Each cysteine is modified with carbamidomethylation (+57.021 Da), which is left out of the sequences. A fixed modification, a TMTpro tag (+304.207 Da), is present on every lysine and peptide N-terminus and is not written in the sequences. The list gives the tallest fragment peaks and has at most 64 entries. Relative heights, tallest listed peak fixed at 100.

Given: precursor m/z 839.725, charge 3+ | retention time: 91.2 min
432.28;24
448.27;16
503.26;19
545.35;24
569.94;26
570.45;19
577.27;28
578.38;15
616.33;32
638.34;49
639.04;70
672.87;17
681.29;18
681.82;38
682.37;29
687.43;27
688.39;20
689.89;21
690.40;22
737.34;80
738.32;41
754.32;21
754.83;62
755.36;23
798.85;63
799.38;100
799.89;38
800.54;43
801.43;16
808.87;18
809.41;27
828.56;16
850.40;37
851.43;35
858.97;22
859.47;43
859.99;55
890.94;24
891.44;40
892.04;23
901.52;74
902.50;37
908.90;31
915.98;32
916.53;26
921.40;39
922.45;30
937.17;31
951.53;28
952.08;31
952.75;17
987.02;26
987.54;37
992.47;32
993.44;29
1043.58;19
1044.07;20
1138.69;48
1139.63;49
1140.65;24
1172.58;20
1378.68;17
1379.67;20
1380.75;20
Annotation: 448.27: y3 +CLR, 577.27: y4 +E, 737.34: y5 +C, 850.40: y6 +L, 921.40: y7 +A, 992.47: y8 +A, 808.87: y13(2+), 901.52: b5, 681.82: b9(2+), 798.85: b11(2+) +YA, 891.44: b13(2+) +AL, 672.87: b9-18(2+), 754.32: b10-18(2+), 738.32: y5 13C, 902.50: b5 13C, 922.45: y7 13C
Peptide candidates:
1. FFACAPNYSYAALCECLR (high, 90%)
Formula: C106[13C]7H166N26[15N]2O31S3
Explained intensity: 29%
Bond coverage: 8 of 17
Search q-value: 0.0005
Source protein: NudC domain-containing protein 1 (NUDCD1, Q96RS6)
Protein positions: 498-515
Protein's organism: Homo sapiens
Order not fixed by the main ion series: F1-A5, P6-S9, C16-R18

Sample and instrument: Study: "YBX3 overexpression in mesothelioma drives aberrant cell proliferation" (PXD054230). Material from Homo sapiens was analysed. OOPS (AGPC phase partition) interfaces and inputs solubilised in RapiGest, reduced, alkylated, trypsin digested, TMTpro labelled, high-pH reverse-phase fractionated; nano-LC C18 on Orbitrap Eclipse, DDA with TMT MS2/MS3. Sample conditions: material: cultured cells; mixed conditions: mesothelioma patient-derived cell lines 7T, 8T, 13T and healthy primary control cells. Peptides were produced with trypsin as the protease. These are CID spectra. MS2 resolution: low (0.5 m/z tolerance).